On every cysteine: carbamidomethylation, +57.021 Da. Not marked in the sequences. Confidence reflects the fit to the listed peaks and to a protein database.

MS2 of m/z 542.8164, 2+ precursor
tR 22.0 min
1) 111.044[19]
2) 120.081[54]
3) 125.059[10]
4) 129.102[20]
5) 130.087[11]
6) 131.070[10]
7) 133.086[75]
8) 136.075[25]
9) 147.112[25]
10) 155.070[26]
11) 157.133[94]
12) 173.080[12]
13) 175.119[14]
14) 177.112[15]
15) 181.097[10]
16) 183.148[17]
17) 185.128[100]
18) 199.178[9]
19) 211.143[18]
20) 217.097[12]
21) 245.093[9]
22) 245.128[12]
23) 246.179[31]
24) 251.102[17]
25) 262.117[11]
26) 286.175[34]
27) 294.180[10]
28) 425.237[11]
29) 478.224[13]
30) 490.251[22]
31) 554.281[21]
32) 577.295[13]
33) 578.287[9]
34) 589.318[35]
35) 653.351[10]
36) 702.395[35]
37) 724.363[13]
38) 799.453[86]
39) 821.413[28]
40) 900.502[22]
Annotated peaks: b2 185.128 | a2 157.133 | y7 799.453 | y5 589.318 | y6 702.395 | b3 286.175 | y2 246.179 | y1 147.112 | y8 900.502 | y4 490.251 | int PLVDE 554.281 | y1-H2O 129.102 | int PL 211.143 | int PL-CO 183.148 | y1-NH3 130.087 | int PLVD 425.237 | int PLVDEV 653.351
Potential peptides:
1. ALTPLVDEVK (prob. 0.99)
Mods: none
Elemental formula: C49H85N11O16
Precursor mass error: +0.6 ppm
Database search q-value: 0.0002
Residues whose order the peaks leave open: A1-L2, D7-E8

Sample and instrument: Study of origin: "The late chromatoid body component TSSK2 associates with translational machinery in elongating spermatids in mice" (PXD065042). Species: Mus musculus. Proteolysis was carried out with trypsin. Instrument and fragmentation method: Q Exactive HF, HCD.